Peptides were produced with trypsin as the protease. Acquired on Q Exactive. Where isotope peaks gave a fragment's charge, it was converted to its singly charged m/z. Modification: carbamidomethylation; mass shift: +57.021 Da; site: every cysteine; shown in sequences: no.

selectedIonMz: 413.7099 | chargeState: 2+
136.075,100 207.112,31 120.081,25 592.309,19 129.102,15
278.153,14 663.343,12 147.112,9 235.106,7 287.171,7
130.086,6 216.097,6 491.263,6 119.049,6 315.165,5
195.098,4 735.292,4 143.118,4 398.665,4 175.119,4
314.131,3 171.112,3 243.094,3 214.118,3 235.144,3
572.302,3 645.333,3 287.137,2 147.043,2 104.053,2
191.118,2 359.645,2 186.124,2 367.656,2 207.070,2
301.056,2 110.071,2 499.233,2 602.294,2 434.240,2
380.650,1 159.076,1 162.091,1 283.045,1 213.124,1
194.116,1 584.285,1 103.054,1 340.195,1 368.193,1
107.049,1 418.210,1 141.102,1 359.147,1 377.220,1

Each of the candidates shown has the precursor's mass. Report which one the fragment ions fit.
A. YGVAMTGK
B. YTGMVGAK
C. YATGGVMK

Option C, YATGGVMK. Ion matches (b and y): 2 for A, 2 for B and 8 for C.

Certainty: confident, 99%
Annotated peaks: 104.053 is M immonium, 129.102 is y(1)-H2O, 130.086 is y(1)-NH3, 136.075 is Y immonium, 147.112 is y(1), 159.076 is int(TG), 207.112 is a(2), 214.118 is int(GGV), 216.097 is int(TGG), 235.106 is b(2), 278.153 is y(2), 315.165 is int(TGGV), 377.220 is y(3), 434.240 is y(4), 491.263 is y(5), 592.309 is y(6), 645.333 is y(7)-H2O, 663.343 is y(7)